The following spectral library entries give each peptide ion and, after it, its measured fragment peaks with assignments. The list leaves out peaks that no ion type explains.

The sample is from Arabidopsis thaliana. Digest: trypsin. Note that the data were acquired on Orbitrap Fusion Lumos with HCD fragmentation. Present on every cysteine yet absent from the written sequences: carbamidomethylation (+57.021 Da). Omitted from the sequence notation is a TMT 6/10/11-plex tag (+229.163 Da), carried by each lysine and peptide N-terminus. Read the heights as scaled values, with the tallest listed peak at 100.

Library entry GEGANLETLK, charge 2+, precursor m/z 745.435
230.171	100	cleaved tag
287.192	9	b1
376.277	53	y1
388.241	5	a2
416.235	16	b2
473.257	5	b3
489.361	8	y2
544.294	9	b4
590.409	14	y3
658.338	18	b5
719.452	12	y4
736.431	11	precursor-H2O++
736.925	18	precursor-NH3++
743.428	5	a6
771.422	10	b6
832.536	6	y5
900.466	23	b7
946.577	8	y6
1001.513	14	b8
1074.637	12	y8
1114.590	9	b9
How sure: confident

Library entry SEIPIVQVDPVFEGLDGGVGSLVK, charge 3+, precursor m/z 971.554
120.081	7	immonium F
169.133	19	int PV-CO
197.128	18	int PV
211.144	6	int IP
213.087	6	int DP
228.134	14	int VQ
230.170	21	cleaved tag
277.119	11	int FE
312.155	10	int VDP
334.140	11	int FEG
343.162	11	int QVD
344.197	8	int PVF
376.276	80	y1
438.272	6	int PIVQ
442.230	7	int VQVD
446.246	33	b2
473.241	10	int PVFE
475.345	63	y2
530.262	5	int PVFEG
531.335	12	a3
559.330	92	b3
588.429	17	y3
652.368	12	int PIVQVD
656.383	10	b4
675.462	25	y4
714.473	4	y5-H2O
732.483	100	y5
741.472	10	a5
769.467	87	b5
831.552	18	y6
840.540	8	a6
868.536	71	b6
888.573	18	y7
945.594	50	y8
996.594	47	b7
1060.621	41	y9
1095.663	31	b8
1193.668	5	b9-NH3
1210.690	89	b9
1230.726	26	y11
1341.766	5	y12-H2O
1359.772	11	y12
1406.811	19	b11
1506.837	9	y13
How sure: confident